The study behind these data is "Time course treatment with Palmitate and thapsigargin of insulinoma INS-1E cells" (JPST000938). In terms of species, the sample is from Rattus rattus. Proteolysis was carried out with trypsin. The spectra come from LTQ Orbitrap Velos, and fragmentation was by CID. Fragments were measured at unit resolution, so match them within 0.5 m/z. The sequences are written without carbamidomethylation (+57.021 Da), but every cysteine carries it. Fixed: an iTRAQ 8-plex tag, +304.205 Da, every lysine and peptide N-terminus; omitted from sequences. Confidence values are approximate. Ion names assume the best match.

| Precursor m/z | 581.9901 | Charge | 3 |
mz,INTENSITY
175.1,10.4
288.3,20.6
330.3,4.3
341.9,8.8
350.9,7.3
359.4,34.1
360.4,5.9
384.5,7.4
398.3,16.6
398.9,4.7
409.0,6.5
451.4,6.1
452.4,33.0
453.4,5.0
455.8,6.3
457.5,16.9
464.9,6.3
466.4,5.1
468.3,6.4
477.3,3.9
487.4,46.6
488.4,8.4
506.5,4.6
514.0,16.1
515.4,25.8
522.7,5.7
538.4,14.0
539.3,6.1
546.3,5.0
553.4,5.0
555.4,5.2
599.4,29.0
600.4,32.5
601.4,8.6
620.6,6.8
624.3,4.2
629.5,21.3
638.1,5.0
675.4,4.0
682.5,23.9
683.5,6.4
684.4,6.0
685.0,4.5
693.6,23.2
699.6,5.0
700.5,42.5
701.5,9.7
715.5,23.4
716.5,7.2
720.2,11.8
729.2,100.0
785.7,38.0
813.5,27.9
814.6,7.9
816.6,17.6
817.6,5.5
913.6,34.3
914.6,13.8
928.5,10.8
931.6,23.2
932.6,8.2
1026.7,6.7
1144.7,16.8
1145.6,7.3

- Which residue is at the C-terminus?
  Arginine, symbol R.

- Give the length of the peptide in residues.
  12 residues.

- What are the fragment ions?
  175.1 y1, 288.3 y2, 359.4 y3, 487.4 y4, 600.4 y5, 715.5 y6, 816.6 y7, 409.0 y7++, 931.6 y8, 466.4 y8++, 452.4 b1, 599.4 b2, 700.5 b3, 813.5 b4, 928.5 b5, 515.4 b6++, 1144.7 b7, 629.5 b8++, 693.6 b9++, 729.2 b10++, 785.7 b11++, 457.5 y8-H2O++, 1026.7 y9-H2O, 514.0 y9-H2O++, 682.5 b3-H2O, 506.5 b6-H2O++, 620.6 b8-H2O++, 720.2 b10-H2O++, 360.4 y3 M+1, 453.4 b1 M+1, 488.4 y4 M+1, 601.4 y5 M+1, 683.5 b3-H2O M+1, 701.5 b3 M+1, 716.5 y6 M+1, 814.6 b4 M+1, 817.6 y7 M+1, 932.6 y8 M+1

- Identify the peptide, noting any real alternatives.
  FFTLDTDLQALR, probability 0.99

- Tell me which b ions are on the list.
  b1, b2, b3, b4, b5, b6, b7, b8, b9, b10 and b11.

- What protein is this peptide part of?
  Inactive phospholipase C-like protein 1 (Plcl1, Q62688, Rattus norvegicus), residues 135 to 146.

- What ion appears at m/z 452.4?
  m/z 452.4 is b1: the first residue (F), charge 1+.

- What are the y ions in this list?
  y1, y2, y3, y4, y5, y6, y7 and y8.